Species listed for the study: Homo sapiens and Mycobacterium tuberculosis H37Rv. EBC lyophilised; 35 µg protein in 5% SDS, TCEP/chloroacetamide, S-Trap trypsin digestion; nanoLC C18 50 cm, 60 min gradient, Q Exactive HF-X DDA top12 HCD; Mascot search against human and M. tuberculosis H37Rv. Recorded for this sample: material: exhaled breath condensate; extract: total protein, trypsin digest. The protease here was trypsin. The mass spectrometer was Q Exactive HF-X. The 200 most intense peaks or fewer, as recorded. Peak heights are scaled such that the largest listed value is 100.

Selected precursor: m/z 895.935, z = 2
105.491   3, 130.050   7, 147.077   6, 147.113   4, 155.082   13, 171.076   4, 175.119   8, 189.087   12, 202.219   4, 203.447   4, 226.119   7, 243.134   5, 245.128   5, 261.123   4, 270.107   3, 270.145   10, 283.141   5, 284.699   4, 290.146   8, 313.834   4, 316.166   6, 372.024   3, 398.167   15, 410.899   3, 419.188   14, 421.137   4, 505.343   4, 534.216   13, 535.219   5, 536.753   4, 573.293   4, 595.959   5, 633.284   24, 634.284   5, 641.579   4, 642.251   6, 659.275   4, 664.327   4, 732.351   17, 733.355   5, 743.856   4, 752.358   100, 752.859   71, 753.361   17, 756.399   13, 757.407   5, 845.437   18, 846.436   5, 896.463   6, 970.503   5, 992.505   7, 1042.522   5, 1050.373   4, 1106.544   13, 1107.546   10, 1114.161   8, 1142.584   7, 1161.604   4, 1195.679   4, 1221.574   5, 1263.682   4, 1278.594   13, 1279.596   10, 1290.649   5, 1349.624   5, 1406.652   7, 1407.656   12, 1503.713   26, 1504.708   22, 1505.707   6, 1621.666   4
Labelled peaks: 752.358 y14 2+, 752.859 y14 2+ isotope, 1503.713 y14, 633.284 y5, 1504.708 y14 isotope, 845.437 y7, 732.351 y6, 753.361 y14 2+ 2nd isotope, 398.167 int. PGAGD, 419.188 y3, 534.216 y4, 1106.544 y9, 155.082 int. PG, 1278.594 y11, 189.087 b2, 270.145 b3-H2O, 1279.596 y11 isotope, 1107.546 y9 isotope, 175.119 y1, 290.146 y2, 226.119 int. PGA, 992.505 y8, 1406.652 y13, 1505.707 y14 2nd isotope, 846.436 y7 isotope, 283.141 int. PGAG, 1221.574 y10, 733.355 y6 isotope, 634.284 y5 isotope, 1349.624 y12, 535.219 y4 isotope, 171.076 b2-H2O
Rank 1: TSVPGAGDNFLVVDEDR (confidence 99%)
Molecular formula: C76H119N21O29 | Calculated monoisotopic mass: 1789.8483 Da | Explained intensity: 72% | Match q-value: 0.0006 | Taxon: Mycobacterium tuberculosis | Precursor neutral mass: 1789.855 Da | Residues the ladder does not order: T1-S2